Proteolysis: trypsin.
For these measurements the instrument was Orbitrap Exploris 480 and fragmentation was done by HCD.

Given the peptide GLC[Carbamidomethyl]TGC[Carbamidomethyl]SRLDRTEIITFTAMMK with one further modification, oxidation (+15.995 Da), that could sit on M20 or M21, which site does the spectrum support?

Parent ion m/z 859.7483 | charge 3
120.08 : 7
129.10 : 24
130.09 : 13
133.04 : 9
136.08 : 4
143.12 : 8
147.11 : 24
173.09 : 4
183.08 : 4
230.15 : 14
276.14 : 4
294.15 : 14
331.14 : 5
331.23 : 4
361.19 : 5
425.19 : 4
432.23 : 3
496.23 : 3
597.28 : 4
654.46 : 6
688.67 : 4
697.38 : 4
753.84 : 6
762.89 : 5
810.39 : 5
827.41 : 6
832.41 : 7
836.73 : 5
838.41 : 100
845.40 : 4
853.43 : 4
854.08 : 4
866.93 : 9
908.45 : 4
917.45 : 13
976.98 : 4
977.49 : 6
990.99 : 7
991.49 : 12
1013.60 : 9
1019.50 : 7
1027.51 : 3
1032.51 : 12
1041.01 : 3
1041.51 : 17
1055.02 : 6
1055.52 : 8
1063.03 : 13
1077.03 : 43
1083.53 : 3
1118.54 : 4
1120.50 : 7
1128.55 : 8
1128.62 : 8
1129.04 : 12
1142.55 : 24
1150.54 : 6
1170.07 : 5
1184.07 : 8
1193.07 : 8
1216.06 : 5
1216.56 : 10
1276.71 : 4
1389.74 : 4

The site turns out to be M21: GLC[Carbamidomethyl]TGC[Carbamidomethyl]SRLDRTEIITFTAMM[Oxidation]K. ion(s): y2 at 294.15 and b20(2+) at 1142.55 | fits: M21 | does not fit: M20.

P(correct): 0.98
Assigned peaks: immonium F (120.08) | y1-H2O (129.10) | y1-NH3 (130.09) | immonium C(cam) (133.04) | a2 (143.12) | y1 (147.11) | y2-CH4SO (230.15) | y2-H2O (276.14) | y2 (294.15) | b3 (331.14) | y3-CH4SO (361.19) | y3 (425.19) | y4-CH4SO (432.23) | y4 (496.23) | y5 (597.28) | b13(2+) (753.84) | b14(2+) (810.39) | precursor-CH4SO(3+) (838.41) | y7 (845.40) | precursor-NH3(3+) (854.08) | b15(2+) (866.93) | b16-H2O(2+) (908.45) | b16(2+) (917.45) | b17(2+) (990.99) | b17(2+) 13C (991.49) | b18-H2O(2+) (1032.51) | b18(2+) (1041.51) | b19(2+) (1077.03) | b10 (1120.50) | b20(2+) (1142.55) | b21(2+) (1216.06) | b21(2+) 13C (1216.56)